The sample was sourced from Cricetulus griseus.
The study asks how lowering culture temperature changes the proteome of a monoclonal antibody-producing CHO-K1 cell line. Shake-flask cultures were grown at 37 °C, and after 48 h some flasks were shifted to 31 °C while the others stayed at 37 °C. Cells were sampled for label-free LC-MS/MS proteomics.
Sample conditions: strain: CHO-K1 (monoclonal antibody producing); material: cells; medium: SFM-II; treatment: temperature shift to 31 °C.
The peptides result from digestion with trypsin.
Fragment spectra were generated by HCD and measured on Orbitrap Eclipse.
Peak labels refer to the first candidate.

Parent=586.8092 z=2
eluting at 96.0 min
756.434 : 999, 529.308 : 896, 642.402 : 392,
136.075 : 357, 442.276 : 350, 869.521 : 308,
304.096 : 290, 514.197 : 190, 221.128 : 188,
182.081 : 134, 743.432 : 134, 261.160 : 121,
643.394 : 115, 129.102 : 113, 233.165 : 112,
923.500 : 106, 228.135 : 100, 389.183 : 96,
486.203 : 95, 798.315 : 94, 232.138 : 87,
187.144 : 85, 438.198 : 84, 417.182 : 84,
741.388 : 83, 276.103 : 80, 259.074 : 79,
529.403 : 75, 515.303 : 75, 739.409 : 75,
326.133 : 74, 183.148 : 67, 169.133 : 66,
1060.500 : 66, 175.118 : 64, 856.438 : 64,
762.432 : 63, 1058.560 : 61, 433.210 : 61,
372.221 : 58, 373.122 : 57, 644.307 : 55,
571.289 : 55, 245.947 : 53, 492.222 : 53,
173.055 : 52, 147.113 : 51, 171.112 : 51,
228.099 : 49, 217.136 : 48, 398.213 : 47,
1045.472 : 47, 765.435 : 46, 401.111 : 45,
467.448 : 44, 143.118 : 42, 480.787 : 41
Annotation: y7 at 756.434, y5 at 529.308, y6 at 642.402, y4 at 442.276, y8 at 869.521, b3 at 304.096, b5-NH3 at 514.197, LN internal at 228.135, a4 at 389.183, y2 at 232.138, b4 at 417.182, a3 at 276.103, y7-NH3 at 739.409, y1 at 175.118, b6 at 644.307, b2 at 173.055, IG internal at 171.112, IG-CO internal at 143.118
ID: N(+0.98)GMLNISPIGR
Certainty: 0.95
Next best: none in contention
Modified residues: deamidation on N1
Chemical formula: C49H85N15O16S
Monoisotopic mass: 1171.6019 Da
Mass error: +1.6 ppm
Explained intensity: 56%
Bond coverage: 8 of 10
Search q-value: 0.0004
Measured neutral mass: 1171.604 Da
Order not fixed by the main ion series: N1-G2, P8-I9